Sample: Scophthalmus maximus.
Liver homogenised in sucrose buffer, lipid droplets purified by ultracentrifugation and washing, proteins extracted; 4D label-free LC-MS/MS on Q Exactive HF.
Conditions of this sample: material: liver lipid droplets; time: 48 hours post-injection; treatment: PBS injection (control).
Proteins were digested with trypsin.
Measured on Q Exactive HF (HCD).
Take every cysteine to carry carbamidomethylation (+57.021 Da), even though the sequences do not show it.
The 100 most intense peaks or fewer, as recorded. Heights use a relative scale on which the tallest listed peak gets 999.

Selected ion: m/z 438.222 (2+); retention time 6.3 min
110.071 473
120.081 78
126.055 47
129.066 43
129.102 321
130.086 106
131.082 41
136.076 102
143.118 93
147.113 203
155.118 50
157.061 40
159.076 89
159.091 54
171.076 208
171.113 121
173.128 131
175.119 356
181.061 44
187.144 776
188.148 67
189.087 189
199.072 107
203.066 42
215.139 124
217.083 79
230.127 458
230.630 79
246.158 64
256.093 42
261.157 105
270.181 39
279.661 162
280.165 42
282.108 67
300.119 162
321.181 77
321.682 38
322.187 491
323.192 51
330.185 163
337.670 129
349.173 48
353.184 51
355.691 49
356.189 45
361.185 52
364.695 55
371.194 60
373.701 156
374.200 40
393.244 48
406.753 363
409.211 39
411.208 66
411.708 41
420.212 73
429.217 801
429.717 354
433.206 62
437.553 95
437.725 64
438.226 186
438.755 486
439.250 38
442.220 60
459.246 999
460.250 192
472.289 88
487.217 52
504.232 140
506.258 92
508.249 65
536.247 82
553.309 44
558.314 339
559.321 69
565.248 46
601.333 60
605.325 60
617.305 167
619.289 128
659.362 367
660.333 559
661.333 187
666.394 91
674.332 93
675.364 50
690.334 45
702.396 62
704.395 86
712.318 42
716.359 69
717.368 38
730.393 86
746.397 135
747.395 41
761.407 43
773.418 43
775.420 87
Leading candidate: ESTVHFR
P(correct): 0.99
Mods: none; Elemental formula: C38H58N12O12; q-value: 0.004
Fragment matches:
m/z 459.246: y3
m/z 429.217: parent-H2O++
m/z 322.187: y2
m/z 110.071: H immonium
m/z 659.362: y5
m/z 175.119: y1
m/z 429.717: parent-H2O++ isotope
m/z 558.314: y4
m/z 460.250: y3 isotope
m/z 189.087: a2
m/z 330.185: y5++
m/z 279.661: y4++
m/z 300.119: b3-H2O
m/z 373.701: y6++
m/z 746.397: y6
m/z 199.072: b2-H2O
m/z 536.247: b5-H2O
m/z 217.083: b2
m/z 120.081: F immonium
m/z 321.181: y5-H2O++
m/z 559.321: y4 isotope
m/z 442.220: y3-NH3
m/z 364.695: y6-H2O++
m/z 323.192: y2 isotope
m/z 280.165: y4++ isotope
m/z 747.395: y6 isotope
m/z 374.200: y6++ isotope
m/z 321.682: y5-H2O++ isotope